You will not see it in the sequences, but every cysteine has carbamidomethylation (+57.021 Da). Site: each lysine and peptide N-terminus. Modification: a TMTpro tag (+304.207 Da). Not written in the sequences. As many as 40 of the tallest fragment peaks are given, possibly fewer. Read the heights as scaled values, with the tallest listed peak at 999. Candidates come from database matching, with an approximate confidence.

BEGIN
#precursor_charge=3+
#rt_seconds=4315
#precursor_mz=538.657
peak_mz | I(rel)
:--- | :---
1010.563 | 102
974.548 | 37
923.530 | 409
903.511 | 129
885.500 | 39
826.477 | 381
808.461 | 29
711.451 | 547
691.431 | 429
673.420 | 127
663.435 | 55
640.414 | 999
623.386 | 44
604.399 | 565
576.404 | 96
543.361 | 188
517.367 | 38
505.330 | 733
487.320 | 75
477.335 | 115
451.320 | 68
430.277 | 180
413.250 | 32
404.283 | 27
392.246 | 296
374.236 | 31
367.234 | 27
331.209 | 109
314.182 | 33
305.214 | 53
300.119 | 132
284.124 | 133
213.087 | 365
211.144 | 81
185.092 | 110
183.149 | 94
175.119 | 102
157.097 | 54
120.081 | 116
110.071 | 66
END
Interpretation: SLVSPDAPLVGVR - confident, 99%
Modifications: only the fixed ones
Molecular formula: C66[13C]7H125N17[15N]2O21
Calculated mass: 1612.9473 Da
Explained intensity: 95%
Bonds covered: 11 of 12
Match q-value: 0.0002
From protein: Immunity-related GTPase Q (Irgq, A0ABK0M2S5)
Species: Rattus norvegicus
Neutral mass: 1612.949 Da
Residues the ladder does not order: G11-V12
Fragment annotation: 157.097 (internal VG); 175.119 (y1); 183.149 (internal PL-CO); 185.092 (internal SP); 211.144 (internal PL); 213.087 (internal PD); 284.124 (internal PDA); 300.119 (internal SPD); 305.214 (intact tag); 314.182 (y3-NH3); 331.209 (y3); 367.234 (internal PLVG); 392.246 (b1); 413.250 (y4-NH3); 430.277 (y4); 477.335 (a2); 487.320 (b2-H2O); 505.330 (b2); 543.361 (y5); 576.404 (a3); 604.399 (b3); 623.386 (y6-NH3); 640.414 (y6); 663.435 (a4); 673.420 (b4-H2O); 691.431 (b4); 711.451 (y7); 808.461 (y8-H2O); 826.477 (y8); 885.500 (b6-H2O); 903.511 (b6); 923.530 (y9); 974.548 (b7); 1010.563 (y10)

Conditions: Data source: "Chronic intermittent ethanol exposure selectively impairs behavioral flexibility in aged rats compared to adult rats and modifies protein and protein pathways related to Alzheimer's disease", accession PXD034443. The sample under study is from Rattus norvegicus. Recorded for this sample: material: hippocampus; time: aged (70 weeks old at start); tmt mix: ethanol gavage and water gavage rats; fraction: 6. Protein cleavage by trypsin. Instrument = Q Exactive HF.